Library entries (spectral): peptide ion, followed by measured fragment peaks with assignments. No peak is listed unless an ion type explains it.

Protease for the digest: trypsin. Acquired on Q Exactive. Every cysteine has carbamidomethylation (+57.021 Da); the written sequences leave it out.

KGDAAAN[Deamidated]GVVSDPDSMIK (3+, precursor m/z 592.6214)
129.103 13 y1-18
130.087 6 y1-17
147.114 11 y1
159.114 5 internal VS-28
175.072 5 internal SD-28
187.109 6 internal VS
203.067 6 internal SD
213.088 5 internal DP
260.199 6 y2
284.125 6 b3-17
300.120 5 internal SDP
345.680 18 y6^2
391.240 4 y3
431.162 12 internal PDSM
443.226 14 b5
478.273 18 y4
514.266 16 b6
544.248 6 internal PDSMI
611.284 11 b7-18
629.296 10 b7
668.309 7 b8-18
686.314 51 b8
690.352 100 y6
757.389 16 a9
767.374 13 b9-18
785.384 92 b9
805.382 19 y7
892.413 63 y8
991.481 25 y9
Confidence: 99%